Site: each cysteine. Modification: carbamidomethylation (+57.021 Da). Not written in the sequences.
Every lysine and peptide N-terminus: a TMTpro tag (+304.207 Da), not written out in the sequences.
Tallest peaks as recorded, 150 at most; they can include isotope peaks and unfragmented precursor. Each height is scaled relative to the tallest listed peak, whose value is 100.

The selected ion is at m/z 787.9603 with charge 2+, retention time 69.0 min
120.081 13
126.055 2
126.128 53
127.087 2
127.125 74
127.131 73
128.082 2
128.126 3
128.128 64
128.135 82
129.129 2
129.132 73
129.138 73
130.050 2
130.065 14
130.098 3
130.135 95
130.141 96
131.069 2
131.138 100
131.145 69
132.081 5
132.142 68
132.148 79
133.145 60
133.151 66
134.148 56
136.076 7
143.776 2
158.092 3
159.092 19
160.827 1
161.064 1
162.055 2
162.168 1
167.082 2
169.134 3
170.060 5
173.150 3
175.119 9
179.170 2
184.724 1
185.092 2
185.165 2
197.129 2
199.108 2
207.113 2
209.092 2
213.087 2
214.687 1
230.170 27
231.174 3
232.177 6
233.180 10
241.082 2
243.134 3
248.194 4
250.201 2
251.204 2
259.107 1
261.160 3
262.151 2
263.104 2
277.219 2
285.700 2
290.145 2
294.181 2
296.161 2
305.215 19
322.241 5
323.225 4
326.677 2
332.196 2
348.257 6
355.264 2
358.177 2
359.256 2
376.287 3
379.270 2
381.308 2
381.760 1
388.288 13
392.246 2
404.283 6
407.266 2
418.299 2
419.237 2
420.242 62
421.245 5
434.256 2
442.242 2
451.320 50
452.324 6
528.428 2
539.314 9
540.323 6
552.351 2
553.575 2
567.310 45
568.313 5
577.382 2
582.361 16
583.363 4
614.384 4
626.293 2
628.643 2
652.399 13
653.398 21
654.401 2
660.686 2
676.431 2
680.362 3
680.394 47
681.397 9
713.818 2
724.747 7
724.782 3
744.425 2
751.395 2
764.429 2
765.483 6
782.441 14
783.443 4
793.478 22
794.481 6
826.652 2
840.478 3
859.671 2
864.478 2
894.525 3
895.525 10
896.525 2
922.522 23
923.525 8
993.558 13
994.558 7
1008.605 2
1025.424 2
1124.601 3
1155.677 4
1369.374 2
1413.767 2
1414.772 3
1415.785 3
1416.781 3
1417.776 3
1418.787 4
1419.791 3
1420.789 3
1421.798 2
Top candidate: DFLIEAMK, very strong
Molecular formula: C60[13C]14H121N11[15N]4O19S; Calculated monoisotopic mass: 1573.9035 Da; Precursor neutral mass: 1573.906 Da; Stretches of unproven order: none
Fragment matches: 451.320 y1, 582.361 y2, 653.398 y3, 782.441 y4, 895.525 y5, 1008.605 y6, 1155.677 y7, 420.242 b1, 567.310 b2, 680.394 b3, 793.478 b4, 922.522 b5, 993.558 b6, 1124.601 b7, 764.429 y4-H2O, 392.246 a1, 539.314 a2, 652.399 a3, 765.483 a4, 894.525 a5, 243.134 internal IE, 261.160 internal FL, 120.081 imm(F), 305.215 cleaved tag, 126.128 reporter ion, 127.125 reporter ion, 127.131 reporter ion, 128.126 reporter ion, 128.128 reporter ion, 128.135 reporter ion, 129.129 reporter ion, 129.132 reporter ion, 129.138 reporter ion, 130.135 reporter ion, 130.141 reporter ion, 131.138 reporter ion, 131.145 reporter ion, 132.142 reporter ion, 132.148 reporter ion, 133.145 reporter ion, 133.151 reporter ion, 134.148 reporter ion, 421.245 b1 13C, 452.324 y1 13C, 540.323 a2 13C, 568.313 b2 13C, 583.363 y2 13C, 654.401 y3 13C, 681.397 b3 13C, 783.443 y4 13C, 794.481 b4 13C, 896.525 y5 13C, 923.525 b5 13C, 994.558 b6 13C

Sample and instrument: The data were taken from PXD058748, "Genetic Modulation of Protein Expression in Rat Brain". The sample was taken from Rattus norvegicus. Experimental condition: material: whole brain. Proteins were proteolysed with trypsin. Measured on Orbitrap Fusion (HCD).